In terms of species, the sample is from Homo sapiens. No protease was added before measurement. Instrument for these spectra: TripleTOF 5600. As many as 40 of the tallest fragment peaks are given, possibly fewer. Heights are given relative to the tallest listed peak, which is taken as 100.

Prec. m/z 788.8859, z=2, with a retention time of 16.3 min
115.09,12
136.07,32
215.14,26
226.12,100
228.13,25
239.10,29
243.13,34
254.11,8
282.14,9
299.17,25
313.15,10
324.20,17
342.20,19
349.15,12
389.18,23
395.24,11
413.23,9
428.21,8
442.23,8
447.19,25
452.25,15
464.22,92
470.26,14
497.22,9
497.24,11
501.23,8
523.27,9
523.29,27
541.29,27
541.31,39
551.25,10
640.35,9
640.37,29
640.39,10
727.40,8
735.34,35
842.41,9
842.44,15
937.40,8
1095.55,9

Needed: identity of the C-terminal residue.
Glycine, i.e. G.

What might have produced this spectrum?
ELVQAVSDPSSPQYG (very strong)

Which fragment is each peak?
239.10 [y2+], 464.22 [y4+], 551.25 [y5+], 735.34 [y7+], 937.40 [y9+], 243.13 [b2+], 342.20 [b3+], 470.26 [b4+], 541.31 [b5+], 640.37 [b6+], 727.40 [b7+], 842.44 [b8+], 349.15 [y3-H2O+], 447.19 [y4-NH3+], 324.20 [b3-H2O+], 452.25 [b4-H2O+], 523.29 [b5-H2O+], 1095.55 [b11-H2O+], 215.14 [a2+], 226.12 [internal PQ], 228.13 [internal VQ], 299.17 [internal VQA], 313.15 [internal SPQ], 389.18 [internal PQY], 497.24 [internal PSSPQ], 136.07 [imm Y]

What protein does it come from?
Tripeptidyl-peptidase 1 (TPP1, O14773), residues 63 to 77.

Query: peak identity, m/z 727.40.
At m/z 727.40: b7+, corresponding to the first 7 residues (ELVQAVS), charge 1+.

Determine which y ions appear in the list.
y2, y4, y5, y7 and y9.

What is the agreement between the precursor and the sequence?
The m/z calculates to 788.8781, so the error is +9.9 ppm.